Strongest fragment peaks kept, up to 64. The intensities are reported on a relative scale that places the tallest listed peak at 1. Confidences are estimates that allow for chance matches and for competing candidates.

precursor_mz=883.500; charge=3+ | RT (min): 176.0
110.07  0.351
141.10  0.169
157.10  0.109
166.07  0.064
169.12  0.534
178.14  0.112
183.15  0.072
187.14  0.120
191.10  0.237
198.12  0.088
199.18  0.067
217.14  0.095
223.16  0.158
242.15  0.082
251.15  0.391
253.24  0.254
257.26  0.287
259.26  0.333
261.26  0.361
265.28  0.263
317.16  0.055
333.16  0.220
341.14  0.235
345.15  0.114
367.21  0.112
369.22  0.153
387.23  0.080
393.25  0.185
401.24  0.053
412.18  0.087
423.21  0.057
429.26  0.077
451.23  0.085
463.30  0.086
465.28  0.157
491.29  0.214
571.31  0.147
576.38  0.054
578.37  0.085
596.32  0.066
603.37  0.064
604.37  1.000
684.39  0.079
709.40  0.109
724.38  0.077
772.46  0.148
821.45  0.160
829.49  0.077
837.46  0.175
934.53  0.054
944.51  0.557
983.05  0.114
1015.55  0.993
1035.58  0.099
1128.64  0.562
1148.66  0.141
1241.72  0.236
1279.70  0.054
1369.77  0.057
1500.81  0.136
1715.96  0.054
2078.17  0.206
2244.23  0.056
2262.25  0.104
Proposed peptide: [TMTpro]-WLPAGDALLQMITIHLPSPVTA (prob. 0.99)
Calculated mass: 2647.4732 Da
Intensity explained: 55%
Bond coverage: 17 of 21
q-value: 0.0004
Precursor neutral mass: 2647.478 Da
Termini: one end was not made by the enzyme
Assignments: 604.37: b2, 1015.55: b7, 1128.64: b8, 944.51: b6, 110.07: imm H, 191.10: y2, 1241.72: b9, 341.14: int. PAGD, 491.29: b1, 2078.17: b16, 821.45: y8, 465.28: int. ITIH, 772.46: b4, 571.31: y6, 1148.66: y11, 1500.81: b11, 983.05: b15 2+, 2262.25: b18, 1035.58: y10, 412.18: int. PAGDA, 463.30: a1, 387.23: y4, 684.39: y7, 829.49: b5, 1369.77: b10, 2244.23: b18-H2O, 576.38: a2, 1279.70: y12, 934.53: y9

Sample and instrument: Taxonomy: Cricetulus griseus. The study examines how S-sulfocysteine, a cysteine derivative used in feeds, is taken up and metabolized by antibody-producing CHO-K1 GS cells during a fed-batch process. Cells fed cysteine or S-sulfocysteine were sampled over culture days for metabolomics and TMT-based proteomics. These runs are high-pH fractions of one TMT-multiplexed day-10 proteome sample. The sample: run type: fraction series; strain: CHO-K1 GS; material: cells; extract: tryptic peptides, high pH reversed-phase fraction; fraction: fraction 4. The proteins were cleaved with trypsin. Recorded on timsTOF Pro.